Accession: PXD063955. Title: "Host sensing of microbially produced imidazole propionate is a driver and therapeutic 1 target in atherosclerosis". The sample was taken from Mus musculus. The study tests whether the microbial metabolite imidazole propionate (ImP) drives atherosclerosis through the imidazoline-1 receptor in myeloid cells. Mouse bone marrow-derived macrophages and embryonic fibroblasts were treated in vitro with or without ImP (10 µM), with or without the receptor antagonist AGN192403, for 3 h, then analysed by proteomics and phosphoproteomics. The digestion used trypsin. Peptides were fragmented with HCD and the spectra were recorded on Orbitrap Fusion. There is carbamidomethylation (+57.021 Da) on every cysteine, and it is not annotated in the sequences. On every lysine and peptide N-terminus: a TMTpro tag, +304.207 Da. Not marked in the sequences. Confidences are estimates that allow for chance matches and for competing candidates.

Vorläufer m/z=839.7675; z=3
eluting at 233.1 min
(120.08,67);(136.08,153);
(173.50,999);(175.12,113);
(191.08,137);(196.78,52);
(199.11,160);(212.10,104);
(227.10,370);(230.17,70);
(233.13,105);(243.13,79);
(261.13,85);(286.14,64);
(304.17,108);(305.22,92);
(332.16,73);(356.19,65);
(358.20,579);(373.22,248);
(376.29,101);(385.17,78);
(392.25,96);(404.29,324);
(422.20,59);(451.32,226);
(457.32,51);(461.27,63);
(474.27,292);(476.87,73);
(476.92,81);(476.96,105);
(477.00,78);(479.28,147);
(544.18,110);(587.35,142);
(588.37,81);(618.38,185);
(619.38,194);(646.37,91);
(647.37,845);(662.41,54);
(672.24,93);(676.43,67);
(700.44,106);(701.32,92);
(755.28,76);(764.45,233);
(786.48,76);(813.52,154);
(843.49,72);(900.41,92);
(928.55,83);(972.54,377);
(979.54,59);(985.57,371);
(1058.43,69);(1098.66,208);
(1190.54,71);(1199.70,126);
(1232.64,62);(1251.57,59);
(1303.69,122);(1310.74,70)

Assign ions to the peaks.
175.12 [y1 +R], 373.22 [y3 +PT], 474.27 [y4 +T], 587.35 [y5 +L], 700.44 [y6 +L], 813.52 [y7 +L], 928.55 [y8 +D], 985.57 [y9 +G], 1098.66 [y10 +L], 1199.70 [y11 +T], 392.25 [b1 +S], 479.28 [b2 +S], 647.37 [b4 +PA], 1190.54 [b10], 356.19 [y3-NH3], 1310.74 [y12-NH3], 461.27 [b2-H2O], 619.38 [a4], 212.10 [internal PGG], 286.14 [internal LGD], 544.18 [internal PGGCGD], 305.22 [whole tag]

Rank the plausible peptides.
SSPAPGGCGDQTLGDLLLTPTR
Probability correct: 99%
Other possibilities: none

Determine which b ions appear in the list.
b1, b2, b4 and b10.

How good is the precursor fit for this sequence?
The theoretical value, m/z 839.7695, yields a relative error of -2.3 ppm.